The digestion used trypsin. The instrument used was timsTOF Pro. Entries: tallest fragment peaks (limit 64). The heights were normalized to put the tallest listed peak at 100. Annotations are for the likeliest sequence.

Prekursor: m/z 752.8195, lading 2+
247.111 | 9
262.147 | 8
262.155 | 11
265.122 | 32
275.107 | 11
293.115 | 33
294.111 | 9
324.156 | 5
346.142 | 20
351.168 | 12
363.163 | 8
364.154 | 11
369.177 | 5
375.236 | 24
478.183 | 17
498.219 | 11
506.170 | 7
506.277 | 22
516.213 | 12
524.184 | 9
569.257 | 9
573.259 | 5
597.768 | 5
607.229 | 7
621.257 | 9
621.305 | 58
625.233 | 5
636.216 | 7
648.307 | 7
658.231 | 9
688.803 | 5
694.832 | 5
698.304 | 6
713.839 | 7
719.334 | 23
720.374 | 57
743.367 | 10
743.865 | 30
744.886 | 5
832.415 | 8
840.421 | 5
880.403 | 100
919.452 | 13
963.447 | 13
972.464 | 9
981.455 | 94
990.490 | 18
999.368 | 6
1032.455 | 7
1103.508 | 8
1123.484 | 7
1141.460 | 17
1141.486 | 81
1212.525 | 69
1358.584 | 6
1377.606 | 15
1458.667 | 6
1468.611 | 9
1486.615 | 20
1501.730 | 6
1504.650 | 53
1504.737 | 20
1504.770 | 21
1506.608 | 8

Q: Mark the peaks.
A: {"y2": 262.155, "a2": 265.122, "b2-H2O": 275.107, "b2": 293.115, "b3-H2O": 346.142, "b3": 364.154, "y3": 375.236, "b4-H2O": 506.170, "y4": 506.277, "b4": 524.184, "y5": 621.305, "b5": 625.233, "y6": 720.374, "y7": 880.403, "y8-H2O": 963.447, "y8": 981.455, "b8": 999.368, "y9-H2O": 1123.484, "y9": 1141.486, "y10": 1212.525}

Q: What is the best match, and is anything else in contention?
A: EYAC[Carbamidomethyl]TC[Carbamidomethyl]VDMISR
Confidence in the match: 0.99

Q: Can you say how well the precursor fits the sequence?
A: The computed m/z is 752.8151; the error is therefore +5.9 ppm.

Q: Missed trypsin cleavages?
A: None.

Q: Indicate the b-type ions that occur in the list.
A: b2, b3, b4, b5 and b8.

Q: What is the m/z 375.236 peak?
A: m/z 375.236 is y3: the last 3 residues (ISR), charge 1+.